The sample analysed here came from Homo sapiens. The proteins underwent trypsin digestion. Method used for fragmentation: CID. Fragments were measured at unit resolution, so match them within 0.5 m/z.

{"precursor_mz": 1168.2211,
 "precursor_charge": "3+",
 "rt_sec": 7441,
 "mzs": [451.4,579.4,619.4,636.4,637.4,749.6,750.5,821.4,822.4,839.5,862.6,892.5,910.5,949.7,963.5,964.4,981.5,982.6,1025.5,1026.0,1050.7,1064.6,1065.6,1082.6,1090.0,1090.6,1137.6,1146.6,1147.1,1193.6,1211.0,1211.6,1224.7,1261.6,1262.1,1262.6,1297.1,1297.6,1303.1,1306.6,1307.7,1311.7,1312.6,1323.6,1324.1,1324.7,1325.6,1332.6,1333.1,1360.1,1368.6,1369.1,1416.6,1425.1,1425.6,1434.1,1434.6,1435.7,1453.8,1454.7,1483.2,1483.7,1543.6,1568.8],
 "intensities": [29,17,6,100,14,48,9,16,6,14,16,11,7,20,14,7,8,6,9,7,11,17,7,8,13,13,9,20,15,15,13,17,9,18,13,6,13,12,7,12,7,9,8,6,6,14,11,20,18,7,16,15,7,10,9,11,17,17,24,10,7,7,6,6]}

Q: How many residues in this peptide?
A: The peptide is 30 residues long.

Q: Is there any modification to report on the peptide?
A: Yes: a TMTpro tag on K30.

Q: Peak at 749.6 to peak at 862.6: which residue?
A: Subtraction gives 113.0, which matches the residue mass of leucine or isoleucine (L/I) (113.1).

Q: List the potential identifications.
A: FAGYVTSIAATELEDDDDDYSSSTSLLGQK[+304.2071]
How sure: 99%

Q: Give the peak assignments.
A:
y1+ 451.4
y2+ 579.4
y3-NH3+ 619.4
y3+ 636.4
y3+ 13C 637.4
y4+ 749.6
y4+ 13C 750.5
b8-H2O+ 821.4
b8-H2O+ 13C 822.4
b8+ 839.5
y5+ 862.6
b9-H2O+ 892.5
b9+ 910.5
y6+ 949.7
b10-H2O+ 963.5
b10-H2O+ 13C 964.4
b10+ 981.5
b10+ 13C 982.6
y16++ 1025.5
y7+ 1050.7
b11-H2O+ 1064.6
b11-H2O+ 13C 1065.6
b11+ 1082.6
y17++ 1090.0
y8+ or y18-H2O++ 1137.6
y18++ 1146.6
b12-H2O+ 1193.6
y19++ 1211.0
y9+ 1224.7
y20++ 1261.6
y21++ 1297.1
b13-H2O+ 1306.6
b13-H2O+ 13C 1307.7
y10+ 1311.7
y10+ 13C 1312.6
y22-H2O++ 1323.6
b13+ 1324.7
b13+ 13C 1325.6
y22++ 1332.6
b27-H2O++ 1425.1
b27++ 1434.1
b14+ 1453.8
b14+ 13C 1454.7
y25++ 1483.2
b15+ 1568.8

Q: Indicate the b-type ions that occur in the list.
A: b8, b9, b10, b11, b13, b14, b15 and b27.

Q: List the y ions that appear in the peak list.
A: y1, y2, y3, y4, y5, y6, y7, y9, y10, y16, y17, y18, y19, y20, y21, y22 and y25.

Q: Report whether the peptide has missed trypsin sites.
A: It has none.